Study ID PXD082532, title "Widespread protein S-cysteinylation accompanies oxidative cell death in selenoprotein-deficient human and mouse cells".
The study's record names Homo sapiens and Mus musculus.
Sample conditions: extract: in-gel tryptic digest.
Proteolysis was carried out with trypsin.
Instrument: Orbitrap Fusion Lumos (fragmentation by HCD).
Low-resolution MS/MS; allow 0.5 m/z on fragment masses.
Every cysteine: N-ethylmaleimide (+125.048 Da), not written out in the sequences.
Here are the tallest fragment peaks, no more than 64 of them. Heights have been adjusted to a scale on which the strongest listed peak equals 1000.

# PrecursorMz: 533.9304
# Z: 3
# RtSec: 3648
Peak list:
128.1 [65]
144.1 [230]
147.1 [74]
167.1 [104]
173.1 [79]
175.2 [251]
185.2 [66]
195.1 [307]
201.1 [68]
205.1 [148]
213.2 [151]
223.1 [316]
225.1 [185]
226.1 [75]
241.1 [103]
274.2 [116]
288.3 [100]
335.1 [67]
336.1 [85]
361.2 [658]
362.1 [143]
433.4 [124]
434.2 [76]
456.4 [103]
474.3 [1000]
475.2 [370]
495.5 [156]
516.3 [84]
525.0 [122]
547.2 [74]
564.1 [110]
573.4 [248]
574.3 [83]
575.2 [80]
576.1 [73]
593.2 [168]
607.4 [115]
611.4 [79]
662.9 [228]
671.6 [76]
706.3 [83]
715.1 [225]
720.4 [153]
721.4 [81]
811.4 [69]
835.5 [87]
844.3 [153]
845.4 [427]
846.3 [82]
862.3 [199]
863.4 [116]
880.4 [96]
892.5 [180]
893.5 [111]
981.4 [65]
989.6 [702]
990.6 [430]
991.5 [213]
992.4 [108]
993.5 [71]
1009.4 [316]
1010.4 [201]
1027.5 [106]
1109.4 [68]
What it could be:
1. [Acetyl]-ESQSHPGDFVLSVR | 0.80
2. none of these | 0.20
Identified fragments: y1 at 175.2; y2 at 274.2; y3 at 361.2; y4 at 474.3; y5 at 573.4; y6 at 720.4; y7 at 835.5; y8 at 892.5; y9 at 989.6; y9^2+ at 495.5; y11^2+ at 607.4; y12^2+ at 671.6; y13^2+ at 715.1; b8 at 880.4; b9 at 1027.5; b2-H2O at 241.1; b5-H2O at 593.2; b9-H2O at 1009.4; a1 at 144.1; y10^2+ or b10^2+ at 564.1; y3 13C at 362.1; y4 13C at 475.2; y5 13C at 574.3; y6 13C at 721.4; y8 13C at 893.5; y9 13C at 990.6; b9-H2O 13C at 1010.4